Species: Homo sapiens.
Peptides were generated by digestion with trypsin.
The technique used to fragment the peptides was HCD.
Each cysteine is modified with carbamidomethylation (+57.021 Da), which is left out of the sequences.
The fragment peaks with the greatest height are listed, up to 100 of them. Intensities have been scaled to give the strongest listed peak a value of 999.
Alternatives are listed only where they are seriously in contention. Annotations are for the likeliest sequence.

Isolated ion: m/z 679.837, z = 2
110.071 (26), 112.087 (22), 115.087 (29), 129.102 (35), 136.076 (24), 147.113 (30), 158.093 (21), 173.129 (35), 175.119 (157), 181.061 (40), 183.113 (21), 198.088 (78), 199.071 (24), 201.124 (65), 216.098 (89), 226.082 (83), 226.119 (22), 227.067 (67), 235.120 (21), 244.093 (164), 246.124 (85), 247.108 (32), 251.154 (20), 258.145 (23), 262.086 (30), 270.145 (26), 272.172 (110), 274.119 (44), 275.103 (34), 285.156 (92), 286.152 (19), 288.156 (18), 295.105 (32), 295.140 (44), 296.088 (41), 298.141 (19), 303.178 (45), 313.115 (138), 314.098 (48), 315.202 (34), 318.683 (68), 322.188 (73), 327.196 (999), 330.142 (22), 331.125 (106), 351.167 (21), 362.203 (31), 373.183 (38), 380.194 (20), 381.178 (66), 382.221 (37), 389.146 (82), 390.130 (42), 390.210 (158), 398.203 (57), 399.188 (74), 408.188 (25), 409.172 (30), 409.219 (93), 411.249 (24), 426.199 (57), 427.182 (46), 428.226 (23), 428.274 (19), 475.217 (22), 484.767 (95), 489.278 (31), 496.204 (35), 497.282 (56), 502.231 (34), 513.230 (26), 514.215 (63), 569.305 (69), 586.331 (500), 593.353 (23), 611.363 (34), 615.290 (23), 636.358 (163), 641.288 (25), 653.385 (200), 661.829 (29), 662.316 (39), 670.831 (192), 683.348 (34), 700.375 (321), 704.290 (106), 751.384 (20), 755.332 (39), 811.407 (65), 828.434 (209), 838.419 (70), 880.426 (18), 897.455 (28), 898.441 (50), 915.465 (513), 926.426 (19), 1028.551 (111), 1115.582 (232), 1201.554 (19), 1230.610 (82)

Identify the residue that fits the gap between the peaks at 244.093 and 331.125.
They sit 87.032 apart, and that matches serine (S) (residue mass 87.032).

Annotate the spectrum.
175.119 is y1, 303.178 is y2, 390.210 is y3, 489.278 is y4, 586.331 is y5, 700.375 is y6, 828.434 is y7, 915.465 is y8, 1028.551 is y9, 1115.582 is y10, 1230.610 is y11, 244.093 is b2, 331.125 is b3, 158.093 is y1-NH3, 286.152 is y2-NH3, 373.183 is y3-NH3, 569.305 is y5-NH3, 683.348 is y6-NH3, 811.407 is y7-NH3, 897.455 is y8-H2O, 898.441 is y8-NH3, 226.082 is b2-H2O, 227.067 is b2-NH3, 313.115 is b3-H2O, 314.098 is b3-NH3, 426.199 is b4-H2O, 427.182 is b4-NH3, 513.230 is b5-H2O, 514.215 is b5-NH3, 641.288 is b6-H2O, 755.332 is b7-H2O, 216.098 is a2, 670.831 is parent-H2O²⁺, 173.129 is int(SL-CO), 183.113 is int(SL-H2O), 201.124 is int(SL), 270.145 is int(SLS-H2O), 288.156 is int(SLS), 330.142 is int(SQN), 398.203 is int(NPVS), 112.087 is imm(R-NH3)

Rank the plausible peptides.
QDSLSQNPVSQR (0.99)

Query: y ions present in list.
y1, y2, y3, y4, y5, y6, y7, y8, y9, y10 and y11.

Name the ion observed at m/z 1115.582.
You are looking at y10 at m/z 1115.582, which corresponds to the last 10 residues (SLSQNPVSQR), charge 1+.

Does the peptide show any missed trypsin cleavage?
No, none.